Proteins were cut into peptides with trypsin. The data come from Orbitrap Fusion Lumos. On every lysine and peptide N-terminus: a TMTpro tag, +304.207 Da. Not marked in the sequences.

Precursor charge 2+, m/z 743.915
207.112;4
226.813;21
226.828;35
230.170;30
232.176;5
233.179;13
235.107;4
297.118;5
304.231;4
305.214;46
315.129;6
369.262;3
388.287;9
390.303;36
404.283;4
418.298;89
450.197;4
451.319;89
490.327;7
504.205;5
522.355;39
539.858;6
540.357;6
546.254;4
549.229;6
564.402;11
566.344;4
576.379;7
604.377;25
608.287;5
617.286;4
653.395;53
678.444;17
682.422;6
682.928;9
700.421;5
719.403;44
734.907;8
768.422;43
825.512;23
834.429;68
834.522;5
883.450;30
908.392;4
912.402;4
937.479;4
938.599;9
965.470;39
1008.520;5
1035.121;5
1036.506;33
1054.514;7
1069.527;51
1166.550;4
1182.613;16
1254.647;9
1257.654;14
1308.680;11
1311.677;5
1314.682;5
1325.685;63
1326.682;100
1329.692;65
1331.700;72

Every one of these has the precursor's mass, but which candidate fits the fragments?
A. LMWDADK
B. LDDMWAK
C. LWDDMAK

C: LWDDMAK.

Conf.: near certain, 99%
Assigned peaks: 451.319 (y1); 522.355 (y2); 653.395 (y3); 768.422 (y4); 883.450 (y5); 1069.527 (y6); 418.298 (b1); 604.377 (b2); 719.403 (b3); 834.429 (b4); 965.470 (b5); 1036.506 (b6); 390.303 (a1); 576.379 (a2); 937.479 (a5); 734.907 (p-18^2); 305.214 (tag ion)